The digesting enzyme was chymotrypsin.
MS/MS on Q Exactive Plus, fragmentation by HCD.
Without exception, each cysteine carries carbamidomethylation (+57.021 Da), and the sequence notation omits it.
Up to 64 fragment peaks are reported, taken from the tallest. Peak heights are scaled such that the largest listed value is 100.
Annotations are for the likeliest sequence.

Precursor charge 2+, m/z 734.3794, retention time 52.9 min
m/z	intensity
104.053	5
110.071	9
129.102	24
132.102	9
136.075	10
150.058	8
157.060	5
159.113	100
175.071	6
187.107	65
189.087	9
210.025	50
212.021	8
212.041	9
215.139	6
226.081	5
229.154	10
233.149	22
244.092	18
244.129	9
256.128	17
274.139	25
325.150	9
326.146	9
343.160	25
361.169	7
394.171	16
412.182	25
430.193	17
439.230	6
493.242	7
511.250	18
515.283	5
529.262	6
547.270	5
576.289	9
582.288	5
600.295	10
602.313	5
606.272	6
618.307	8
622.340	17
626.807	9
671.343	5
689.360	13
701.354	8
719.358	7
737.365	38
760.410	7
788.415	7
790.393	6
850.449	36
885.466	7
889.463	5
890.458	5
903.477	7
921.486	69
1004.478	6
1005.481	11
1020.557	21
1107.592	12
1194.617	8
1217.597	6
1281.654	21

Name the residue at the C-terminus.
Leucine or isoleucine, symbol L/I.

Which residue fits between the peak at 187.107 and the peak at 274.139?
Gap of 87.032 observed, consistent with residue mass 87.032 for serine (S).

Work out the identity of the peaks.
132.102 y1
157.060 internal SS-18
159.113 a2
175.071 internal SS
187.107 b2
189.087 internal ST
215.139 y2-18
233.149 y2
244.129 internal DK
256.128 b3-18
274.139 b3
343.160 b4-18
361.169 b4
430.193 b5-18
529.262 b6-18
547.270 b6
600.295 b7-18
618.307 b7
622.340 y6
719.358 y7-18
737.365 y7
850.449 y8
903.477 y9-18
921.486 y9
1020.557 y10
1107.592 y11
1194.617 y12
1217.597 b13-18
1281.654 y13

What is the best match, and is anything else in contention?
SVSSSVALDKSSSTL (99%)

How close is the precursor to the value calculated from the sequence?
The expected m/z is 734.3805, making the error -1.5 ppm.